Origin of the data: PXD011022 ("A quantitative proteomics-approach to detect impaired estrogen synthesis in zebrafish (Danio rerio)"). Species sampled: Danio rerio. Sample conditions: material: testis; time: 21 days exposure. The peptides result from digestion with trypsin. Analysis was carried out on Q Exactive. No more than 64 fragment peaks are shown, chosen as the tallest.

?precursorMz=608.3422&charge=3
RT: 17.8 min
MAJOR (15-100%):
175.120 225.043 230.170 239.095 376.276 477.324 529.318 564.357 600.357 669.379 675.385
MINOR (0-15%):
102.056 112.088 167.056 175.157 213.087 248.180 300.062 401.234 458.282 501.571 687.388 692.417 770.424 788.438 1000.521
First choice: (tmt)-EVAASTETLQSTK(tmt)
Probability correct: 0.99
Lower-ranked matches: -
Calculated mass: 1822.0090 Da; Intensity explained: 72%; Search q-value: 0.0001; Precursor neutral mass: 1822.005 Da
Assigned peaks:
* 230.170 = cleaved tag
* 376.276 = y1+
* 529.318 = b3+
* 600.357 = b4+
* 564.357 = y3+
* 669.379 = b5-H2O+
* 477.324 = y2+
* 675.385 = y4-NH3+
* 458.282 = b2+
* 687.388 = b5+
* 692.417 = y4+
* 770.424 = b6-H2O+
* 788.438 = b6+
* 1000.521 = b8-H2O+
* 102.056 = imm E